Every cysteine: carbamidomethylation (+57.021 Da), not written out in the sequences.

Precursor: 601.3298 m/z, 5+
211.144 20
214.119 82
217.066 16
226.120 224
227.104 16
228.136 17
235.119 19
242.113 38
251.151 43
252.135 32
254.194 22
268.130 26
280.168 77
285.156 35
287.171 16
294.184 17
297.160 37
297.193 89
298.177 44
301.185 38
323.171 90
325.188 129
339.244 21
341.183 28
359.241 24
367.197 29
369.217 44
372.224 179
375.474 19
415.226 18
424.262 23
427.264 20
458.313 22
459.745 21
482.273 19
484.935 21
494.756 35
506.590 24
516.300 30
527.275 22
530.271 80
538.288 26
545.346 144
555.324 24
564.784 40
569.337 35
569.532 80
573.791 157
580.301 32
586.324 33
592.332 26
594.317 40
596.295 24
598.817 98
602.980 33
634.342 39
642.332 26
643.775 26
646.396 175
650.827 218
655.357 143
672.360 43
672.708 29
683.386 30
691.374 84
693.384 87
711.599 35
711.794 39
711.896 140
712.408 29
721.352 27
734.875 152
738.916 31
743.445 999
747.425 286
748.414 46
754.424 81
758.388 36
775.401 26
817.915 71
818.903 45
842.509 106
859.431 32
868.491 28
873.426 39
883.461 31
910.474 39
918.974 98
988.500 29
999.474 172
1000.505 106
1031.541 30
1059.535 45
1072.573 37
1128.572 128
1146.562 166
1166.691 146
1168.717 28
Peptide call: KHLHSGQEAASPGPAPSLAPGAVVPTSVIAR - confident, 99%
Modified residues: none
Precursor error: +1.0 ppm
Cleavages seen: 15 of 30
Source protein: Tight junction-associated protein 1 (TJAP1, Q5JTD0)
Organism: Homo sapiens
Measured neutral mass: 3001.613 Da
Stretches of unproven order: K1-H4, S5-A9, P12-G13, P14-A15, P16-L18, P20-A22, I29-R31
Peak identities: y3 359.241; y4 458.313; y5 545.346; y6 646.396; y7 743.445; y7^2 372.224; y8 842.509; y12 1166.691; b4 516.300; b9 988.500; b9^2 494.756; b10 1059.535; b10^2 530.271; b11 1146.562; b11^2 573.791; b13^2 650.827; b15^2 734.875; b18^2 883.461; b19^2 918.974; b22^2 1031.541; b11-18 1128.572; b11-18^2 564.784; b17-18^2 817.915; b19-17^2 910.474; GPA internal 226.120; GAV internal 228.136; SPG internal 242.113; HL internal 251.151; PGP internal 252.135; PSL-18 internal 280.168; APGA internal 297.160; PSL internal 298.177; PGPA internal 323.171; PGAV internal 325.188; APSL internal 369.217

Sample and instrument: The biological source of the sample is Homo sapiens. Sample details: material: cultured colon cancer cells; method: Q Exactive LC-MS/MS. Digestion: trypsin. Method used for fragmentation: HCD.